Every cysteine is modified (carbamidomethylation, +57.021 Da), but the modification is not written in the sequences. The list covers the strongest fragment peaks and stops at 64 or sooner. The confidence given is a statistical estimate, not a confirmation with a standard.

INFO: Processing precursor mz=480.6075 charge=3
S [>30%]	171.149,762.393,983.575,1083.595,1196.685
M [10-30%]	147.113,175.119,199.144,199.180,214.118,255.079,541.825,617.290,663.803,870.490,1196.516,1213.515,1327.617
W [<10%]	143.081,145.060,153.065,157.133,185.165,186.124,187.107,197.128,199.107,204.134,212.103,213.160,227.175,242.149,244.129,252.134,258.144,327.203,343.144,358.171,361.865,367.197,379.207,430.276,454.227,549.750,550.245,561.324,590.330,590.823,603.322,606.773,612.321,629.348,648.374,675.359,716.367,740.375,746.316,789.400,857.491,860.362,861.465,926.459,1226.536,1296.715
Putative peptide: SGVNVLIQPSNRR
Confidence: 99%
Formula: C60H106N22O19
Error: +0.1 ppm
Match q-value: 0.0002
From protein: Saccharopine dehydrogenase (aass-1, U4PFH6)
Protein positions: 59-71
Taxon: Caenorhabditis elegans
Neutral mass: 1438.801 Da
Residues the ladder does not order: S1-G2, P9-R12
Annotated peaks: 175.119: y1, 629.348: y5, 379.207: y6^2+, 870.490: y7, 983.575: y8, 541.825: y9^2+, 1196.685: y10, 648.374: y11^2+, 145.060: b2, 244.129: b3, 358.171: b4, 612.321: y5-NH3, 740.375: y6-NH3, 590.330: y10-NH3^2+, 327.203: internal NVL

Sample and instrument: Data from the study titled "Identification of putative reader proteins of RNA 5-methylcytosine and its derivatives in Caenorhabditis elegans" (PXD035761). Organism(s): Caenorhabditis elegans. Sample details: material: whole worm lysate, RNA bait pulldown; time: gravid adult; medium: NGM plates with E. coli HB101. Digestion enzyme: trypsin. Note that the instrument was Q Exactive. Charge deconvolution was applied to those fragments whose charge was readable.